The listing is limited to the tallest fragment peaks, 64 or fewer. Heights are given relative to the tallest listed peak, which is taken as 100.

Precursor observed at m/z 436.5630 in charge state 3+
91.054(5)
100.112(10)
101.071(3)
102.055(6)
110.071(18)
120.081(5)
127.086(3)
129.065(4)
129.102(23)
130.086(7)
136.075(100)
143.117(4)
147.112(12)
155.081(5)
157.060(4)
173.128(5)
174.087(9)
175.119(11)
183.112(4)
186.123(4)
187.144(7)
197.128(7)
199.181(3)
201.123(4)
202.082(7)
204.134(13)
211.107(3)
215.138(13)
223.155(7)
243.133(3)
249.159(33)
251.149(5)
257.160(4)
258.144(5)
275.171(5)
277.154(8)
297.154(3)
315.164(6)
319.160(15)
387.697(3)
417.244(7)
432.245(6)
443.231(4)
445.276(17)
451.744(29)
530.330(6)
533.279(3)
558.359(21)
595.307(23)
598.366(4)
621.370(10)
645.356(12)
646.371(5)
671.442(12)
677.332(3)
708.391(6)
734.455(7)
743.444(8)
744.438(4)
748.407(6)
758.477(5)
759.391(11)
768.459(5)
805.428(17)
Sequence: ELYPGNFRPSK
Est. probability: 99%
Chemical formula: C60H90N16O17; Mass error: +0.1 ppm; Matched intensity: 36%; Cleavages seen: 5 of 10; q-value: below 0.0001; Species: Saccharomyces cerevisiae; Neutral mass: 1306.667 Da
What each peak is: a1 at 102.055; imm. F at 120.081; y1-H2O at 129.102; y1-NH3 at 130.086; imm. Y at 136.075; y1 at 147.112; a2 at 215.138; b2 at 243.133; y8-NH3++ at 443.231; y8++ at 451.744; y9++ at 533.279; y6 at 748.407; y7 at 805.428

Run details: The sample originates from Saccharomyces cerevisiae. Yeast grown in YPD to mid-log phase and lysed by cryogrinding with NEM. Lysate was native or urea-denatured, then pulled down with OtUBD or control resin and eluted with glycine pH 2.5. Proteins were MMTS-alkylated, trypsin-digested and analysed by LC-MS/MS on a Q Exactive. The sample: material: whole cell lysate, affinity pulldown eluate; medium: YPD; time: mid-exponential phase. Cleavage enzyme: trypsin. Instrument | Q Exactive.